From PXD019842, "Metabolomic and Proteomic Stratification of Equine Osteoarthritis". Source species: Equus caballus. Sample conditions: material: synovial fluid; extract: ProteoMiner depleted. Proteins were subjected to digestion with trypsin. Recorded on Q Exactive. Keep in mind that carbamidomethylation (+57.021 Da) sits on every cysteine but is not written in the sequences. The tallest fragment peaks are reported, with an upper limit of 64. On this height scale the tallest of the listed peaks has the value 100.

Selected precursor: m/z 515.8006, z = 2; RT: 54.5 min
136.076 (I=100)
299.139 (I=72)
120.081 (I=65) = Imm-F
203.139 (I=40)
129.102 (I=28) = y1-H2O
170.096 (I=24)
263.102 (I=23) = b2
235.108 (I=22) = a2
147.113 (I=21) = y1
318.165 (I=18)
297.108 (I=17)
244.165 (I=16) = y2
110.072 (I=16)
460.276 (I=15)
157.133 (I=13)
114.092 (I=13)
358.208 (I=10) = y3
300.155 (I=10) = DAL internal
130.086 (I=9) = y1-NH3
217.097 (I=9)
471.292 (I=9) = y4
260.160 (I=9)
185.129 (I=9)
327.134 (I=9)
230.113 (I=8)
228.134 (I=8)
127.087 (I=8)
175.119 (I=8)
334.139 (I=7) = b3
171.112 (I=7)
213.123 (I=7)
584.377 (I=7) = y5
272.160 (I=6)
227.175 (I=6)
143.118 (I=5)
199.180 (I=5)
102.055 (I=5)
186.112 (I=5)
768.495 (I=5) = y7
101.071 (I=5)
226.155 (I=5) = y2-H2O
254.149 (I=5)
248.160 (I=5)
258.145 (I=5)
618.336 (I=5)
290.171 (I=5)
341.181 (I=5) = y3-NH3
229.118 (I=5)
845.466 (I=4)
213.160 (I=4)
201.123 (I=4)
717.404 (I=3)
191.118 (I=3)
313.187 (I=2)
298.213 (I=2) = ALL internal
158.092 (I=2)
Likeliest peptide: FDALLINPK
Estimated confidence: confident
Runners-up: nothing close
Modified residues: none
Elemental formula: C49H79N11O13
Precursor error: +0.7 ppm
Intensity explained: 33%
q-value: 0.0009
Specificity: one end was not made by the enzyme